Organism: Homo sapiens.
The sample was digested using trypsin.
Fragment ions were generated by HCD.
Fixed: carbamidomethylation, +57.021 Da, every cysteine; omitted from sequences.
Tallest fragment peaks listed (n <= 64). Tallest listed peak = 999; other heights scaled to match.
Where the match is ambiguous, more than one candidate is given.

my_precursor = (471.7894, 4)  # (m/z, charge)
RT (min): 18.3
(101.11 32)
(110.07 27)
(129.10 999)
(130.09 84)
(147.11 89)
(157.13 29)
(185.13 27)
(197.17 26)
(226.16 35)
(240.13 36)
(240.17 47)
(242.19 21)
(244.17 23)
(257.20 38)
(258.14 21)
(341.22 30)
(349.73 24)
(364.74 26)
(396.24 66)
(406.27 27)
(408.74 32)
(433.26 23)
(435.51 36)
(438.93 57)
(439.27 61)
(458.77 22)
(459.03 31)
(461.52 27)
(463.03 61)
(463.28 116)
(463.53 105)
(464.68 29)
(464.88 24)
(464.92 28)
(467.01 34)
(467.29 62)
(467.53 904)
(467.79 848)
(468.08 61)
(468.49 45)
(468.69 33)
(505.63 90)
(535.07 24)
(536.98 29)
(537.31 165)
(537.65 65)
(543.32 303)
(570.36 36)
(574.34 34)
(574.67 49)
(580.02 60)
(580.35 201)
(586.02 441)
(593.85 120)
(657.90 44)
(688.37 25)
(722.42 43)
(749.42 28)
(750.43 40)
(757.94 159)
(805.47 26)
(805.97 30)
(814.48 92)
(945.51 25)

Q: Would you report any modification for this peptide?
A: None to report.

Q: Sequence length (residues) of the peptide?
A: 15 amino acid residues.

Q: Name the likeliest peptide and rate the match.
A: KKIAEKIKEKERQQK (near certain)

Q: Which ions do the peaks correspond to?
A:
  101.11 a(1)
  129.10 b(2)++
  130.09 y(1)-NH3
  147.11 y(1)
  157.13 internal IA-CO
  185.13 internal IA
  240.17 b(2)-NH3
  242.19 internal KI
  257.20 b(2)
  258.14 y(2)-NH3
  341.22 b(6)-NH3++
  349.73 b(6)++
  396.24 y(9)+++
  406.27 b(7)++
  408.74 y(6)++
  438.93 y(10)+++
  439.27 y(10)+++ isotope
  467.29 precursor-H2O++++
  467.53 precursor-NH3++++
  467.79 precursor-NH3++++ isotope
  505.63 y(12)+++
  537.31 y(8)++
  543.32 y(13)+++
  570.36 b(5)
  580.02 b(14)+++
  586.02 y(14)+++
  593.85 y(9)++
  657.90 y(10)++
  688.37 y(5)
  722.42 y(11)++
  749.42 y(12)-NH3++
  757.94 y(12)++
  805.47 y(13)-H2O++
  805.97 y(13)-NH3++
  814.48 y(13)++
  945.51 y(7)

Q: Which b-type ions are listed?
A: b2, b5, b6, b7 and b14.

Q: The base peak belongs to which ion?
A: The peak at m/z 129.10 is the ion b(2)++, which here means the first 2 residues (KK), charge 2+.

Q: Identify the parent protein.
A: Eukaryotic translation initiation factor 3 subunit J (EIF3J, O75822), residues 75 to 89.

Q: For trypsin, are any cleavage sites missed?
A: Missed after K1, K2, K6, K8, K10 and R12; count 6.